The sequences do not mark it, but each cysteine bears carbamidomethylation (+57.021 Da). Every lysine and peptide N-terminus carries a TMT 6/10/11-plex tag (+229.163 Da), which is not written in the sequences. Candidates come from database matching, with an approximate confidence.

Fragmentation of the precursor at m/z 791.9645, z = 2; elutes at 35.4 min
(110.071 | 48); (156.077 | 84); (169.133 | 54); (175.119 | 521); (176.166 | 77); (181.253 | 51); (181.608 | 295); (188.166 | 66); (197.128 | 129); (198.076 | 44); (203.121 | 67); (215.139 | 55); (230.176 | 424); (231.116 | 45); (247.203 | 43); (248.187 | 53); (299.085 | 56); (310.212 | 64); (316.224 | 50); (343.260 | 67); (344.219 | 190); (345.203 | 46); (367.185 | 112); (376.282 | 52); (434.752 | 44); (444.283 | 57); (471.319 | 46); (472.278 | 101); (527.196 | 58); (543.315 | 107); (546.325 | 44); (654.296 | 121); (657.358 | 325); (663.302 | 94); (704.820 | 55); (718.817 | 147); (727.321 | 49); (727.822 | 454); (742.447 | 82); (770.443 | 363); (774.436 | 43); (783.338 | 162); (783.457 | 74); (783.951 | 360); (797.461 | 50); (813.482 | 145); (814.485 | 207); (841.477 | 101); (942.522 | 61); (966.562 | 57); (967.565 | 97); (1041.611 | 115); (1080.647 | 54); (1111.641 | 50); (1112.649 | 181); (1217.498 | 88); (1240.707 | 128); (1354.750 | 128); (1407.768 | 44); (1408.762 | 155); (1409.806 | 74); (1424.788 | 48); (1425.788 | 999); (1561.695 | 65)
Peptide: NQANIPVITLDR
Probability correct: 99%
Mods: only the fixed ones
Calculated monoisotopic mass: 1581.9041 Da
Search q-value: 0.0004
Organism: Escherichia coli
Precursor neutral mass: 1581.914 Da
Fragment assignments:
y(1) 175.119
y(7) 813.482
y(10) 1111.641
b(1) 344.219
b(2) 472.278
b(3) 543.315
b(4) 657.358
b(5) 770.443
b(7) 966.562
a(1) 316.224
a(2) 444.283
a(5) 742.447
parent-NH3²⁺ 783.457

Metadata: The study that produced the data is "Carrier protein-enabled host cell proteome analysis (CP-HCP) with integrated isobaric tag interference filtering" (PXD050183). This one is from Escherichia coli. Conditions of this sample: strain: DH5-alpha; material: cell lysate digest; medium: LB broth. The proteins were cleaved with trypsin. Run on Orbitrap Fusion, fragmented with HCD.